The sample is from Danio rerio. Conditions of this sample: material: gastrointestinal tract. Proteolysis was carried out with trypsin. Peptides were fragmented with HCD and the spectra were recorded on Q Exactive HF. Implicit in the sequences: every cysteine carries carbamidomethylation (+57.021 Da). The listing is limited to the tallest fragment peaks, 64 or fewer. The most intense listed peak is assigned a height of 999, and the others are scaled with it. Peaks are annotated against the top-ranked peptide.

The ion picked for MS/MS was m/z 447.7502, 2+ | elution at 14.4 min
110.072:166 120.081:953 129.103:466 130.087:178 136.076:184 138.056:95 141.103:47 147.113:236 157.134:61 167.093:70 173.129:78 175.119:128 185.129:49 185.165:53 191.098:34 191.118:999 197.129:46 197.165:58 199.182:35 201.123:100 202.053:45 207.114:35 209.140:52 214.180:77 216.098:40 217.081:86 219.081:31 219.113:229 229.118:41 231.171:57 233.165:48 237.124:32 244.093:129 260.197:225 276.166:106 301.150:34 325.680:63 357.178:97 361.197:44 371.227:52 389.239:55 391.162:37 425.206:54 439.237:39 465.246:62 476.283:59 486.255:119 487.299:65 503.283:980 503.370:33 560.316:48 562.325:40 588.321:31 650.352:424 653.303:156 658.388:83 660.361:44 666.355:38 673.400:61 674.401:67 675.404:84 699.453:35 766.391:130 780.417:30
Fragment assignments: 147.113 (y(1) +K), 425.206 (y(3) +YD), 653.303 (y(5) +LD), 766.391 (y(6) +L), 129.103 (y(1)-H2O), 130.087 (y(1)-NH3), 439.237 (precursor-NH3^2), 136.076 (Y immonium)
Candidate sequences:
1. KLLDYDK (90%)
Modifications: none | Theoretical neutral mass: 893.4858 Da | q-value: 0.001